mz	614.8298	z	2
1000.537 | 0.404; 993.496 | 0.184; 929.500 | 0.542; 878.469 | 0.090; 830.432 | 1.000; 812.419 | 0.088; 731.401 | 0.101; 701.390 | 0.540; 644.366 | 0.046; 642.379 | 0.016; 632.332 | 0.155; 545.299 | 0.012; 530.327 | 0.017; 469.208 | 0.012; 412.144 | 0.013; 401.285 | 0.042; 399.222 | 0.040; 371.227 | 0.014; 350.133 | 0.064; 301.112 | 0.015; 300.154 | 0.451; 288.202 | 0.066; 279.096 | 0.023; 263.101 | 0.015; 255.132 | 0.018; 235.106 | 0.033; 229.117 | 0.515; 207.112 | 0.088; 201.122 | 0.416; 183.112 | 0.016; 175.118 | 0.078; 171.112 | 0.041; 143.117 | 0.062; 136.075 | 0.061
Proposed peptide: DLAVEGNEIIR
Est. probability: 0.99
Formula: C52H89N15O19
Theoretical neutral mass: 1227.6459 Da
Error: -0.7 ppm
Intensity explained: 83%
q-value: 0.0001
From protein: Ribulose bisphosphate carboxylase large chain (rbcL, O03042)
Protein positions: 436-446
Organism: Arabidopsis thaliana
Marked peaks: 143.12 -> internal-AV-CO | 171.11 -> internal-AV | 175.12 -> y1 | 201.12 -> a2 | 229.12 -> b2 | 288.20 -> y2 | 300.15 -> b3 | 301.11 -> internal-EGN | 371.23 -> a4 | 399.22 -> b4 | 401.29 -> y3 | 530.33 -> y4 | 644.37 -> y5 | 701.39 -> y6 | 812.42 -> y7-H2O | 830.43 -> y7 | 929.50 -> y8 | 1000.54 -> y9

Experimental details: The biological source of the sample is Arabidopsis thaliana. Protease: trypsin. Measurements were performed with Q Exactive as the instrument. These are deconvoluted peaks, so an ion of higher charge, the precursor included, can appear at its 1+ m/z.